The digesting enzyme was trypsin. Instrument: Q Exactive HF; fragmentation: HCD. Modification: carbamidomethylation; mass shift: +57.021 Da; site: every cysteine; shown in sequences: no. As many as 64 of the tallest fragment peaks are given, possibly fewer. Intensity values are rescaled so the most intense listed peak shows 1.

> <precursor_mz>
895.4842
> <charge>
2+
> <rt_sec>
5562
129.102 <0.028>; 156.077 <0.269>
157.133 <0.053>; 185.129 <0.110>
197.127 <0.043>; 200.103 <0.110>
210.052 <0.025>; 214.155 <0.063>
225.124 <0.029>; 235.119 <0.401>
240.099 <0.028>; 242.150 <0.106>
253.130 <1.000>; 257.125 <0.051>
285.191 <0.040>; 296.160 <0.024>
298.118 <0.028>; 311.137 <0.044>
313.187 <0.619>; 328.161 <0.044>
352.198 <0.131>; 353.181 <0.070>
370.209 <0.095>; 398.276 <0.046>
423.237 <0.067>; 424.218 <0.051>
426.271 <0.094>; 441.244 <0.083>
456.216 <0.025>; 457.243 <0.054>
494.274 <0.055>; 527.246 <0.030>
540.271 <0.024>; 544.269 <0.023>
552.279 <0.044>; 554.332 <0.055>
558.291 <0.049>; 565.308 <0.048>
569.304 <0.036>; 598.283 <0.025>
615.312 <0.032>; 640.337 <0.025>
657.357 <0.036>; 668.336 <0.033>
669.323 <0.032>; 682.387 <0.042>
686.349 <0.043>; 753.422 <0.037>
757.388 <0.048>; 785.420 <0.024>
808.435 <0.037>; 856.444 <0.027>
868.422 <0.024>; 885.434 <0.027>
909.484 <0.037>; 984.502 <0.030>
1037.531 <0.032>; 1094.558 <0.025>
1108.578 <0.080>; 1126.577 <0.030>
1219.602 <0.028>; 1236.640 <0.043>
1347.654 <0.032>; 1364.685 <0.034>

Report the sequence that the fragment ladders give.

Precursor m/z 895.4842, charge 2+, neutral mass 1788.954 Da.

y series, read from the C-terminus, beginning at water plus a proton (19.018):
y1 156.077: +137.059 = H
y2 253.130: +97.053 = P
y3 352.198: +99.068 = V
y4 423.237: +71.039 = A
y5 494.274: +71.037 = A
y6 565.308: +71.034 = A
y? 808.435: +243.127 = a mass that would fit D + K, or R + S
y? 909.484: +101.049 = T
y? 1037.531: +128.047 = Q
y? 1108.578: +71.047 = A
y? 1236.640: +128.062 = Q
y? 1364.685: +128.045 = Q
Gap from the last y ion to MH+: 425.28 = a gap, not read here

Reading the b ions from the N-terminus, with a proton (1.007) as the start:
b2 185.129: +184.122 = a mass that would fit A + L/I
b3 313.187: +128.058 = Q
b4 426.271: +113.084 = L/I
b5 554.332: +128.061 = Q
b6 682.387: +128.055 = Q
b7 753.422: +71.035 = A
b? 1126.577: +373.155 = a gap, not read here

The complement of y 808.435 lies 144.04 from b 1126.577: a mass that would fit G + S
The complement of y 565.308 lies 99.08 from b 1126.577: V

Sequence with mass gaps: [gap 184.122]QLQQAQT[gap 144.04]VAAAVPH. L is written for L/I.

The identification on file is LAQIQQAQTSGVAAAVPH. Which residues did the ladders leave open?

184.122: LA, 184.121 by calculation
144.04: SG, 144.053 by calculation
Its calculated mass is 1788.948 Da, and the precursor gives 1788.954.

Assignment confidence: 99%
Annotated peaks: y1 at 156.077, a2 at 157.133, b2 at 185.129, int. VP at 197.127, int. AQ at 200.103, int. QI-CO at 214.155, y2-H2O at 235.119, int. QI at 242.150, y2 at 253.130, int. QQ at 257.125, a3 at 285.191, b3-NH3 at 296.160, b3 at 313.187, int. QQA at 328.161, y3 at 352.198, int. QIQ at 370.209, a4 at 398.276, y4 at 423.237, b4 at 426.271, int. AQIQ at 441.244, y5 at 494.274, b5 at 554.332, y6 at 565.308, b6 at 682.387, b7 at 753.422, y9 at 808.435, y10 at 909.484, y11 at 1037.531, y12 at 1108.578, b11 at 1126.577, y13-NH3 at 1219.602, y13 at 1236.640, y14-NH3 at 1347.654, y14 at 1364.685